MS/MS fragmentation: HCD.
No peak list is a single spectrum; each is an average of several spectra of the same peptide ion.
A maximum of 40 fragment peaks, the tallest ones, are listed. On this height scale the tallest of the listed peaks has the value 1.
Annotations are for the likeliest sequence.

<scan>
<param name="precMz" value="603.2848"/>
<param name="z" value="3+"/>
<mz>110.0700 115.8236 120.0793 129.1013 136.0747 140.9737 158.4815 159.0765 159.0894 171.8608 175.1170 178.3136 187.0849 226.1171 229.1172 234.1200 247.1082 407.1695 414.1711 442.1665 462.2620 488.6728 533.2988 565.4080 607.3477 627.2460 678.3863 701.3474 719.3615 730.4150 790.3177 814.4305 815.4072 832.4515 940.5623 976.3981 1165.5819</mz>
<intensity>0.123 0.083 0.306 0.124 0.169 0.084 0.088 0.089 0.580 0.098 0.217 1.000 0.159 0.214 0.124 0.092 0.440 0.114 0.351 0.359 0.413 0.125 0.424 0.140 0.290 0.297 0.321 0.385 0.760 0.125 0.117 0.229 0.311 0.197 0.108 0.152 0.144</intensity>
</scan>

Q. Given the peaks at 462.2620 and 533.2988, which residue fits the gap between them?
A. It works out to 71.0368, which fits alanine (A) (residue mass 71.0371).

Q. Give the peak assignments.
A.
175.1170 y1 +R
462.2620 y4 +SSL
533.2988 y5 +A
719.3615 y7 +DA
832.4515 y8 +I
442.1665 b4
627.2460 b6 +QG
701.3474 y7-H2O
814.4305 y8-H2O
414.1711 a4
159.0765 int. AS
229.1172 int. ID
407.1695 int. GYW
136.0747 imm Y
159.0894 imm W

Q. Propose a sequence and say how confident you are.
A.
#1 E(-18.01)SGWQGYWIDAASSLR 99%

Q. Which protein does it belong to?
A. Aspartate-semialdehyde dehydrogenase (asd, P0A9Q9), residues 87 to 102.

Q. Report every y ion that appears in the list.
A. y1, y4, y5, y7 and y8.

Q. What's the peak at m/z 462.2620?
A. The ion y4 gives the peak at m/z 462.2620; it corresponds to the last 4 residues (SSLR), charge 1+.